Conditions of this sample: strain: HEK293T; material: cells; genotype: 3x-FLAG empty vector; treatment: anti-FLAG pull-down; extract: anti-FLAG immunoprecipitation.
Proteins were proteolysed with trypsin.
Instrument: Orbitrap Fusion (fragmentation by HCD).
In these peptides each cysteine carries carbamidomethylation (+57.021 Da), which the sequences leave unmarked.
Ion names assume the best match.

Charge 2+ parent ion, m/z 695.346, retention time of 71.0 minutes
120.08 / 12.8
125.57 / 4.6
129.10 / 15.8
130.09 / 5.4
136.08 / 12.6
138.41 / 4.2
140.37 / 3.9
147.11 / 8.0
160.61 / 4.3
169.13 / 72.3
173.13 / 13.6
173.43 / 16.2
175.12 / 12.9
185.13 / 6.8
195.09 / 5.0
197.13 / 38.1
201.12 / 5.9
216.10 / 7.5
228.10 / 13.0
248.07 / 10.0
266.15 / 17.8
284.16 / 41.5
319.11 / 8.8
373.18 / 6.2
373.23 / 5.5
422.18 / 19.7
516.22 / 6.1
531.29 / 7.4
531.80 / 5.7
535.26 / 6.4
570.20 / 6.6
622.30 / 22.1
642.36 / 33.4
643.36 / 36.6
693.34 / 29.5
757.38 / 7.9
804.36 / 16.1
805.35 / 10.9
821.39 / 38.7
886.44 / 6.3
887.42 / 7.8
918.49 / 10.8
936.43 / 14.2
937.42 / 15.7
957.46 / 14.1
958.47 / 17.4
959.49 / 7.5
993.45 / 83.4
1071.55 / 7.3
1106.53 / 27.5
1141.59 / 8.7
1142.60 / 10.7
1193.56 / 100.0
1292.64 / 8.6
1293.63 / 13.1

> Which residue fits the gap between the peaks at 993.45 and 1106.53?
A difference of 113.08 is observed; it matches leucine or isoleucine (L/I), residue mass 113.08.

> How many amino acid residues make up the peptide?
Peptide length = 13 residues.

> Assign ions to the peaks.
y11 (1193.56); y9 (993.45); a2 (169.13); b3 (284.16); y7 (821.39); b2 (197.13); y6 (693.34); y10 (1106.53); y5 (622.30); y3 (422.18); b3-H2O (266.15); y7-NH3 (804.36); y8 13C (937.42); y8 (936.43); internal SL-CO (173.13); y12 13C (1293.63); y1 (175.12); internal SC (248.07); y12 (1292.64); y4 (535.26); internal SL (201.12)

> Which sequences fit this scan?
{"PVSLGDQASISCR": "high, 99%"}

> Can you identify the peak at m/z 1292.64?
m/z 1292.64 is assigned as y12, that is, the last 12 residues (VSLGDQASISCR), charge 1+.